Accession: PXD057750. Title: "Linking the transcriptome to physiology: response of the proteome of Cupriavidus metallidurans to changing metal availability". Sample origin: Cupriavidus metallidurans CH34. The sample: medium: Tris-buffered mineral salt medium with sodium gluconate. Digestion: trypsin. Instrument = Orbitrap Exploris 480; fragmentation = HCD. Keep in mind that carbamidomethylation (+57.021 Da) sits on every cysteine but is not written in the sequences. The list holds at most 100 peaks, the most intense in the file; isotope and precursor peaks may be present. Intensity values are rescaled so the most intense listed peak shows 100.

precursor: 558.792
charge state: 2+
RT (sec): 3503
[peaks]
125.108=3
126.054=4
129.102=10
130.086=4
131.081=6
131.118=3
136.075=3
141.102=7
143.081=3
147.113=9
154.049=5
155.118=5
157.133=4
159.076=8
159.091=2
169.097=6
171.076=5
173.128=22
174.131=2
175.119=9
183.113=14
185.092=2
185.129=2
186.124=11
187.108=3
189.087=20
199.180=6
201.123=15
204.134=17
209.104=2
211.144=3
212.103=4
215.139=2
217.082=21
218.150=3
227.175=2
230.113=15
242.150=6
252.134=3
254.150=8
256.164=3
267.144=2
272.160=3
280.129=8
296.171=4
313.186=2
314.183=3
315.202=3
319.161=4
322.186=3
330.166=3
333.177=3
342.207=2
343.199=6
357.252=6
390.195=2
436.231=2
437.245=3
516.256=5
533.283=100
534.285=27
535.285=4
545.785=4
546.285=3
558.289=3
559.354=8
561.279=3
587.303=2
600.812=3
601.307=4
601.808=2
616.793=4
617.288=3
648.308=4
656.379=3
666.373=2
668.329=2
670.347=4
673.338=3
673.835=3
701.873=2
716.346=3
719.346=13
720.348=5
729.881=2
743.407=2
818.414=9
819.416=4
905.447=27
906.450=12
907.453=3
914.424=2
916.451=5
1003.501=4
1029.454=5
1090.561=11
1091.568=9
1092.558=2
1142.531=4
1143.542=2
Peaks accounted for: 147.11: y1 +K; 357.25: y3 +PL; 587.30: y5 +DD; 716.35: y6 +E; 916.45: y8 +SL; 1003.50: y9 +S; 201.12: b2 +LS; 129.10: y1-H2O; 130.09: y1-NH3; 183.11: b2-H2O; 173.13: a2; 174.13: a2 13C
Proposed sequence: LSSLEDDPLK
Probability correct: 0.90
Chemical formula: C48H81N11O19
Calculated monoisotopic mass: 1115.5710 Da
Explained intensity: 15%
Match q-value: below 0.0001
Observed mass: 1115.569 Da
Order taken from the database: S3-L4, P8-L9